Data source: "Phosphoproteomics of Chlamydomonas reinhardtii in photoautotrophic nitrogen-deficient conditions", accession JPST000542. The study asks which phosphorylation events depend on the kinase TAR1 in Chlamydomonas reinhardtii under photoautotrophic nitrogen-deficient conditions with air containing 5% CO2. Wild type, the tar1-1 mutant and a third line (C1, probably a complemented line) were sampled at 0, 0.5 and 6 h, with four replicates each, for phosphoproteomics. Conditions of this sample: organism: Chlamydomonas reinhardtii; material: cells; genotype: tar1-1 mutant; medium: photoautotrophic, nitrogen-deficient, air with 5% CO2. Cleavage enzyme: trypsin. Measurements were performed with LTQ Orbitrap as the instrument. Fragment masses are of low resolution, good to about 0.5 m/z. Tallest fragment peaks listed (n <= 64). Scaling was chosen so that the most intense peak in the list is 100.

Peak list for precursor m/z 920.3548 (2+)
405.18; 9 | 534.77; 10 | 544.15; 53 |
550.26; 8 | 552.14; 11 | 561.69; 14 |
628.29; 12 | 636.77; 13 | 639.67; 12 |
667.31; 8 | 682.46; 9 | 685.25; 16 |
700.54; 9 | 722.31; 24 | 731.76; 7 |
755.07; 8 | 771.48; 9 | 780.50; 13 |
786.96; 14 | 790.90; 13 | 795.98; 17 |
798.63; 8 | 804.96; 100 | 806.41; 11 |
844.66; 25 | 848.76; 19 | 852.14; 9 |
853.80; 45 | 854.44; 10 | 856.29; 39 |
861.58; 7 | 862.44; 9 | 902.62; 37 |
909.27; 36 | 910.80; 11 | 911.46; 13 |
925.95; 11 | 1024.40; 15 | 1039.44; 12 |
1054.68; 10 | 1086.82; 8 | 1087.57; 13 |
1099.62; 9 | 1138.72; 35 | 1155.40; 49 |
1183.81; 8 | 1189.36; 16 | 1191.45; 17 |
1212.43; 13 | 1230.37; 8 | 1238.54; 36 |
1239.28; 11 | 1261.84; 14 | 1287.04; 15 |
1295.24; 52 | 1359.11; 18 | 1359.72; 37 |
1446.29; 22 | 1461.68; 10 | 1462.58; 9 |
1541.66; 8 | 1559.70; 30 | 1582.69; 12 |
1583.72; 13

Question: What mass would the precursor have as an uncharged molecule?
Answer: Using (m/z − 1.00728) × 2, the mass is 1838.695 Da.

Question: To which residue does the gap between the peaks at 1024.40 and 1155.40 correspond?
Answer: Delta = 131.00; match: methionine (M) (residue mass 131.04).

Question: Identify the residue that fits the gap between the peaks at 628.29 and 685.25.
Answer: A gap of 56.96 fits glycine (G), residue mass 57.02.

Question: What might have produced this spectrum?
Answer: KEPS[+79.9663]EEEDMGFSLFD [0.99]

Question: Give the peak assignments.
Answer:
| m/z | ion |
|---|---|
| 804.96 | b14-98^2 |
| 1155.40 | b9 |
| 853.80 | b14^2 |
| 909.27 | b7 |
| 1559.70 | b13 |
| 1446.29 | b12 |
| 685.25 | y6 |
| 1189.36 | y10 |
| 1024.40 | b8 |
| 911.46 | precursor-18^2 |
| 1583.72 | y13 M+1 |
| 780.50 | b13^2 or b6 |
| 1212.43 | b10 |
| 628.29 | y5 |
| 1582.69 | y13 |
| 1461.68 | b13-98 |
| 1462.58 | b13-98 M+1 |
| 667.31 | y6-18 |
| 1541.66 | b13-18 |
| 731.76 | b13-98^2 |